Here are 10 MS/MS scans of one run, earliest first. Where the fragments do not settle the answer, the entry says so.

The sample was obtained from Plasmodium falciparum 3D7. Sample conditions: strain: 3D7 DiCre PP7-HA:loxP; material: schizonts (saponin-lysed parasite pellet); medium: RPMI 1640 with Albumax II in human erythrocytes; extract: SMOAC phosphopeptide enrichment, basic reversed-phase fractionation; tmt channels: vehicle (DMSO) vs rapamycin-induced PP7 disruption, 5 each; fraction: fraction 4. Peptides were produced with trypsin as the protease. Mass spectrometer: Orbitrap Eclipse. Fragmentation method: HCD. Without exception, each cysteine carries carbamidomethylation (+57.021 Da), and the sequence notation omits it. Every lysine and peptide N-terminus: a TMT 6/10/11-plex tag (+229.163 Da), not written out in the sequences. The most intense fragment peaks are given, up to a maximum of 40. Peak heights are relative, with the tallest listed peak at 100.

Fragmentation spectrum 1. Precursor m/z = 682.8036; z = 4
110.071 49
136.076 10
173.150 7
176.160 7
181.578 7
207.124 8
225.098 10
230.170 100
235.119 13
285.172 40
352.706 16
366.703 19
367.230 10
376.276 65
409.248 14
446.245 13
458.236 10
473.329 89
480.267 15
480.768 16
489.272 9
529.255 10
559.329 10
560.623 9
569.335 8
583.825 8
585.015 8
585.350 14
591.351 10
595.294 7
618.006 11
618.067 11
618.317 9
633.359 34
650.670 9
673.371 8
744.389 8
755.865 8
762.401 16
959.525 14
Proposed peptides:
#1 RNS[Phospho]YINPHS[Phospho]HSM[Oxidation]HECPK 0.50
#2 RNS[Phospho]YINPHSHS[Phospho]M[Oxidation]HECPK 0.40
The doubt is over which residue is modified.
Protein: Pv-fam-g protein (PF3D7_1455300, Q8IKS5); Species: Plasmodium falciparum; Neutral mass: 2727.185 Da
Ions assigned under the best match:
ion	m/z
imm H	110.071
imm Y	136.076
int. PH-CO	207.124
int. HS	225.098
tag ion	230.170
int. PH	235.119
b3-H3PO4^2	285.172
b4-H3PO4^2	366.703
y1	376.276
y2	473.329
b6-H3PO4^2	480.267
b6-H3PO4^2 M+1	480.768
b6^2	529.255
b3-H3PO4	569.335
y3	633.359
y4-H2O	744.389
y4	762.401
b6-H3PO4	959.525

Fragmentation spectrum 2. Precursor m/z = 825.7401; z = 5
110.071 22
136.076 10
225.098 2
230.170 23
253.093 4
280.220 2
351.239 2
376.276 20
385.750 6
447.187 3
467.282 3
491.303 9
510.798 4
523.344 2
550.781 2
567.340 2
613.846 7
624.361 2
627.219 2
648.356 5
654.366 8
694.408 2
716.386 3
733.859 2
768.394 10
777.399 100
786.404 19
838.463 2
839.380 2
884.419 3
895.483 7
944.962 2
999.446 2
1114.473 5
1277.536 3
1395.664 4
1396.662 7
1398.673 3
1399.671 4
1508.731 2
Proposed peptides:
#1 KNS[Phospho]YSLNS[Phospho]DNNNDHMQDDHYDDDDYDK 0.95
Precursor error: -0.5 ppm; Bond coverage: 8 of 26; Protein: AP complex subunit beta (PF3D7_0528100, Q8I3I6); Species: Plasmodium falciparum; Neutral mass: 4123.664 Da
Ions assigned:
ion	m/z
imm H	110.071
imm Y	136.076
tag ion	230.170
b2^2	351.239
y1	376.276
b3-H3PO4^2	385.750
b4-H3PO4^2	467.282
y2	491.303
b5-H3PO4^2	510.798
b5-H2O^2	550.781
b6-H3PO4^2	567.340
b7-H3PO4^2	624.361
y3	654.366
y5	884.419
y6	999.446
y7	1114.473
y8	1277.536

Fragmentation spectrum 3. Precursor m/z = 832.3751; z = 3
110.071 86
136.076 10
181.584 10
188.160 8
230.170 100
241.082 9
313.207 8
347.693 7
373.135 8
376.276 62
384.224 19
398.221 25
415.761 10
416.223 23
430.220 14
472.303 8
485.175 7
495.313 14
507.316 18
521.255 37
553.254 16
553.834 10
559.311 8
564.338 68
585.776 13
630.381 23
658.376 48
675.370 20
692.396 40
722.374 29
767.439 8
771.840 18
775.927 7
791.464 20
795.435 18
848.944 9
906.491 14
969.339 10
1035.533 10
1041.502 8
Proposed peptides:
#1 M[Oxidation]LS[Phospho]YHMDEQEDVQGMK 0.99
Precursor error: +2.0 ppm; Bond coverage: 7 of 15; Protein: Ubiquitin carboxyl-terminal hydrolase 1, putative (PF3D7_0104300, Q8I296); Species: Plasmodium falciparum; Neutral mass: 2494.103 Da
Ions assigned:
ion	m/z
imm H	110.071
imm Y	136.076
tag ion	230.170
int. DEQ	373.135
y1	376.276
b5-H3PO4^2	430.220
y2	507.316
b7-H3PO4^2	553.254
b3-H3PO4	559.311
y3	564.338
y4-NH3	675.370
y4	692.396
b4-H3PO4	722.374
y5	791.464
y6	906.491
y7	1035.533

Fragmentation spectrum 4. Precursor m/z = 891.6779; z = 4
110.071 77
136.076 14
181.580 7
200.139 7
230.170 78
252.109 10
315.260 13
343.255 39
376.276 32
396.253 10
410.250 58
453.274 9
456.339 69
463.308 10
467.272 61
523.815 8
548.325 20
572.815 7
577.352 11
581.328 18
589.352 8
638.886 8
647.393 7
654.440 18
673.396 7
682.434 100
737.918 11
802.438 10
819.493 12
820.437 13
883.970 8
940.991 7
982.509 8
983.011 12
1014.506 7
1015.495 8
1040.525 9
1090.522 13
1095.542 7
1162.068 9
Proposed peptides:
#1 ILPEHNIDQDT[Phospho]NYEES[Phospho]VKNENSK 0.95
Precursor error: -0.4 ppm; Bond coverage: 13 of 22; Protein: Triose or hexose phosphate/phosphate translocator, putative (PF3D7_1218400, Q8I5M4); Species: Plasmodium falciparum; Neutral mass: 3562.682 Da
Ions assigned:
ion	m/z
imm H	110.071
imm Y	136.076
tag ion	230.170
int. HN	252.109
a1	315.260
b1	343.255
y1	376.276
b5^2	410.250
b2	456.339
y2	463.308
b6^2	467.272
b7^2	523.815
b8-NH3^2	572.815
y3	577.352
b8^2	581.328
y6^2	589.352
y7^2	638.886
a4	654.440
y8-H3PO4^2	673.396
b4	682.434
y9-H3PO4^2	737.918
b5	819.493
y5	820.437
y11-H3PO4^2	883.970
y12-H3PO4^2	940.991

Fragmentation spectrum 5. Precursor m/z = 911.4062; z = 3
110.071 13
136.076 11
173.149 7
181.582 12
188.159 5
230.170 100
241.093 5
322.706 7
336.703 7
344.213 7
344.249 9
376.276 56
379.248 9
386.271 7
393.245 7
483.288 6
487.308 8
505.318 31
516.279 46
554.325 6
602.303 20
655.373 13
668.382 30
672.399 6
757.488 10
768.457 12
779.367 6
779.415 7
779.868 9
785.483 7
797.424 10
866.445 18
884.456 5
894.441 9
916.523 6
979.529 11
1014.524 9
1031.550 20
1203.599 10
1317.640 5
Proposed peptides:
#1 RNATLMDGDNS[Phospho]GNLS[Phospho]EYEK 0.99
Precursor error: +0.0 ppm; Bond coverage: 11 of 18; Protein: Uncharacterized protein (PF3D7_0910200, Q8I350); Species: Plasmodium falciparum; Neutral mass: 2731.197 Da
Ions assigned:
ion	m/z
imm Y	136.076
tag ion	230.170
b4^2	336.703
y1	376.276
b1	386.271
b5^2	393.245
b2-NH3	483.288
y2-H2O	487.308
y2	505.318
b7^2	516.279
b3-NH3	554.325
b9^2	602.303
b4-NH3	655.373
y3	668.382
b4	672.399
a5	757.488
b5-NH3	768.457
b13-H3PO4^2	779.367
y4-H2O	779.415
b13-H3PO4^2 M+1	779.868
b5	785.483
y4	797.424
y5-H3PO4	866.445
b6	916.523
y6-H3PO4	979.529
b7-NH3	1014.524
b7	1031.550
b9	1203.599
b10	1317.640

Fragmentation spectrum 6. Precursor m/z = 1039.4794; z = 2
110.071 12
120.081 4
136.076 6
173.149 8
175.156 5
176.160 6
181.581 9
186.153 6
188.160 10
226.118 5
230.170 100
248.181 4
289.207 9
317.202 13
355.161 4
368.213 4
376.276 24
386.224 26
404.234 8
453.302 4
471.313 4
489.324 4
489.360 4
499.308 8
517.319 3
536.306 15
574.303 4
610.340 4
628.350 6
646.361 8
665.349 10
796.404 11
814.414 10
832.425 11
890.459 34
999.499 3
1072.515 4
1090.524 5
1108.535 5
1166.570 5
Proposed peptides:
#1 SS[Phospho]IEADFEPQECK 0.98
Precursor error: -1.8 ppm; Bond coverage: 6 of 12; Protein: Coronin (PF3D7_1251200, Q8I4S2); Species: Plasmodium falciparum; Neutral mass: 2076.944 Da
Ions assigned:
ion	m/z
imm F	120.081
int. PQ	226.118
tag ion	230.170
a1	289.207
b1	317.202
int. EPQ	355.161
y1	376.276
b2-H3PO4	386.224
b3-H3PO4	499.308
y2	536.306
b4-H3PO4	628.350
y3	665.349
b6-H3PO4	814.414
y5	890.459
b8-H3PO4	1090.524
y7	1166.570

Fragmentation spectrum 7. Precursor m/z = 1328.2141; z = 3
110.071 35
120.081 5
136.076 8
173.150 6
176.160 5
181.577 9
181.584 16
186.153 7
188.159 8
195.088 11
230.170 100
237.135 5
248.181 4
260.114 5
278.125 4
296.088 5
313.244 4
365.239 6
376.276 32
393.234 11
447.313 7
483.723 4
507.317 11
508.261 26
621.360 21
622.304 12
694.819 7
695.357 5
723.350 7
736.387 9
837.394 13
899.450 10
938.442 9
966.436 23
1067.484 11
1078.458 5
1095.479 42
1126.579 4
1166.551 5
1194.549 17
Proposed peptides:
#1 YDNTNEEVHGM[Oxidation]FQS[Phospho]DEEYDNNNLYDNMK 0.60
#2 YDNTNEEVHGM[Oxidation]FQSDEEY[Phospho]DNNNLYDNMK 0.35
The doubt is over which residue is modified.
Neutral mass: 3981.620 Da
Ions assigned under the best match:
ion	m/z
imm H	110.071
imm F	120.081
imm Y	136.076
int. HG	195.088
tag ion	230.170
int. VH	237.135
a1	365.239
y1	376.276
b1	393.234
y2	507.317
b2	508.261
y3	621.360
b3	622.304
b10^2	694.819
a4	695.357
b4	723.350
y4	736.387
b5	837.394
y5	899.450
a6	938.442
b6	966.436
a7	1067.484
b7-NH3	1078.458
b7	1095.479
y7	1126.579
a8	1166.551
b8	1194.549

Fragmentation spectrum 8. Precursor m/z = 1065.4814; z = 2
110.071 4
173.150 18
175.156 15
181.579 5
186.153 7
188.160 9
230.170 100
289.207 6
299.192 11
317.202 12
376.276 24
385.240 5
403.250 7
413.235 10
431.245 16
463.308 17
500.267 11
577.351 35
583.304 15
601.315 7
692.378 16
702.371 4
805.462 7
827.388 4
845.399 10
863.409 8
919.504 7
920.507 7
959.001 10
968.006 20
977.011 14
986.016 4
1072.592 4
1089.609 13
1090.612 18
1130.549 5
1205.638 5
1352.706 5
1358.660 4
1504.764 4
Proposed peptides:
#1 SNS[Phospho]T[Phospho]FDGLNIDNSK 0.98
Precursor error: -0.1 ppm; Bond coverage: 9 of 13; Protein: Plasmepsin II (PMII, Q8I6V3); Species: Plasmodium falciparum; Neutral mass: 2128.948 Da
Ions assigned:
ion	m/z
tag ion	230.170
a1	289.207
b1	317.202
y1	376.276
a2	403.250
b2-H2O	413.235
b2	431.245
y2	463.308
b3-H3PO4	500.267
y3	577.351
y4	692.378
y5	805.462
y6	919.504
y6 M+1	920.507
y8-NH3	1072.592
y8	1089.609
y8 M+1	1090.612

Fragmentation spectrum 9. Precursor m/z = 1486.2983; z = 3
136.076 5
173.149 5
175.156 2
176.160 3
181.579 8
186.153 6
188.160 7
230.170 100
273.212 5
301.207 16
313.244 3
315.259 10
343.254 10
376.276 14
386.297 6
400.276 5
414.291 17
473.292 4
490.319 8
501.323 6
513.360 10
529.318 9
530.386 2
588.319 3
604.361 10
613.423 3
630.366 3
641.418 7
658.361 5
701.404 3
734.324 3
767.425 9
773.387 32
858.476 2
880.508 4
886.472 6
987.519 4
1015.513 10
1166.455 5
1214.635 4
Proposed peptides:
#1 LGEEDLEYNS[Phospho]DNYDKDDYS[Phospho]DEDGNYLYNNK 0.15
#2 LGEEDLEY[Phospho]NSDNYDKDDYS[Phospho]DEDGNYLYNNK 0.10
#3 LGEEDLEY[Phospho]NSDNYDKDDY[Phospho]SDEDGNYLYNNK 0.10
#4 LGEEDLEY[Phospho]NS[Phospho]DNYDKDDYSDEDGNYLYNNK 0.10
The doubt is over which residue is modified.
Neutral mass: 4455.873 Da
Ions assigned under the best match:
ion	m/z
imm Y	136.076
tag ion	230.170
a1	315.259
b1	343.254
y1	376.276
b2	400.276
y2-NH3	473.292
y2	490.319
a3	501.323
b3	529.318
int. DKD	588.319
y3	604.361
a4	630.366
b4	658.361
y4	767.425
b5	773.387
a6	858.476
y5	880.508
b6	886.472
a7	987.519
b7	1015.513
y8	1214.635

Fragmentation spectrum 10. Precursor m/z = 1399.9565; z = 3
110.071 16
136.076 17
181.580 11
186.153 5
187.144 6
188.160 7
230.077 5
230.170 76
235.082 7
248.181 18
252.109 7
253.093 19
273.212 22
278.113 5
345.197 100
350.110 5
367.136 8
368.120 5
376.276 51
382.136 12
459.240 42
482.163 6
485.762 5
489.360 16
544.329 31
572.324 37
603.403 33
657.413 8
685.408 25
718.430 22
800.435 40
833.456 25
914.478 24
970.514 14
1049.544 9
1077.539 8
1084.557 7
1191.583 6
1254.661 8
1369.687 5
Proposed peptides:
#1 NNIIDNY[Phospho]NNYDDINS[Phospho]SNEITIDGLNHDDNIK 0.20
#2 NNIIDNY[Phospho]NNYDDINSS[Phospho]NEITIDGLNHDDNIK 0.20
#3 NNIIDNY[Phospho]NNY[Phospho]DDINSSNEITIDGLNHDDNIK 0.15
#4 NNIIDNY[Phospho]NNYDDINSSNEIT[Phospho]IDGLNHDDNIK 0.10
The doubt is over which residue is modified.
Neutral mass: 4196.848 Da
Ions assigned under the best match:
ion	m/z
imm H	110.071
imm Y	136.076
tag ion	230.170
int. NHD	367.136
int. HDD	368.120
y1	376.276
int. INS[Phospho]S	482.163
y6^2	485.762
y2	489.360
y3	603.403
y4	718.430
y5	833.456
y6	970.514
y7	1084.557
y9	1254.661
y10	1369.687